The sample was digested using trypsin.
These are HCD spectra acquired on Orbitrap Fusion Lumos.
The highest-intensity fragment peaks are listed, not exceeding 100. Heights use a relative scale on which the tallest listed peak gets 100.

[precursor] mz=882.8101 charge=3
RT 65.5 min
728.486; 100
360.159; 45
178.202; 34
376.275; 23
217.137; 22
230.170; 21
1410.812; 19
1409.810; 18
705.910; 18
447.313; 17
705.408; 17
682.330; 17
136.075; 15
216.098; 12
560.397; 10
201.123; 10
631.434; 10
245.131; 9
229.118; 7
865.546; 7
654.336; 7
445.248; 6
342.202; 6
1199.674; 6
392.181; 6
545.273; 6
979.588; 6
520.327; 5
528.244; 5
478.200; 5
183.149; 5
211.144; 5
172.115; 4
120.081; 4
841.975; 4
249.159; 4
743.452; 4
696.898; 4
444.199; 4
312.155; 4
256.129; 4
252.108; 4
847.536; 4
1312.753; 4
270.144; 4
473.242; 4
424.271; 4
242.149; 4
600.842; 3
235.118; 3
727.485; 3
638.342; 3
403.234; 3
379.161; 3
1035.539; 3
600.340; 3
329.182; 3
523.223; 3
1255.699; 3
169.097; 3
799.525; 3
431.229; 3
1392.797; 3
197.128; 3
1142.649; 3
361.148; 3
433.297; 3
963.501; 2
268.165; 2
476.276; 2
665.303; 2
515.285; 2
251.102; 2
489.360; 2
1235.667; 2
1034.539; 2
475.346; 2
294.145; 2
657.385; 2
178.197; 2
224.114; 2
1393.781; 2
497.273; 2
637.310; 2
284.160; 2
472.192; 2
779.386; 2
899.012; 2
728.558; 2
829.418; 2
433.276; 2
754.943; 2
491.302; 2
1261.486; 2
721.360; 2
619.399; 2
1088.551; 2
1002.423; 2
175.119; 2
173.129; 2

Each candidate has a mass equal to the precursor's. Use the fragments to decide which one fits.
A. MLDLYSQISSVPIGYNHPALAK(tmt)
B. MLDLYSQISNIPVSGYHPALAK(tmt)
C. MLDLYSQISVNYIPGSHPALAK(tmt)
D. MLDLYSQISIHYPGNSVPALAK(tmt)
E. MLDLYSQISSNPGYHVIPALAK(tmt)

The peptide is MLDLYSQISSVPIGYNHPALAK(tmt) (A). Counting the matched b and y ions gives 19 for A, 11 for B, 11 for C, 9 for D and 10 for E.

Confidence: very strong, 99%
Assignments:
  376.275 y1
  447.313 y2
  560.397 y3
  631.434 y4
  728.486 y5
  865.546 y6
  433.276 y6++
  979.588 y7
  1142.649 y8
  1199.674 y9
  600.340 y9++
  1312.753 y10
  1409.810 y11
  705.408 y11++
  754.943 y12++
  841.975 y14++
  245.131 b2
  360.159 b3
  473.242 b4
  696.898 y11-NH3++
  217.137 a2
  445.248 a4
  169.097 internal PA
  173.129 internal IS-CO
  183.149 internal PI-CO
  197.128 internal VP
  201.123 internal IS
  211.144 internal PI
  216.098 internal SQ
  224.114 internal NH-CO
  229.118 internal LD
  235.118 internal HP
  242.149 internal QI
  251.102 internal YS
  252.108 internal NH
  268.165 internal PIG
  284.160 internal SVP
  329.182 internal SQI
  342.202 internal LDL
  361.148 internal YSQ-H2O
  379.161 internal YSQ
  392.181 internal DLY
  431.229 internal PIGY
  472.192 internal GYNH
  545.273 internal PIGYN
  682.330 internal PIGYNH
  136.075 immonium Y
  230.170 intact tag
  600.842 y9++ iso1
  705.910 y11++ iso1
  1410.812 y11 iso1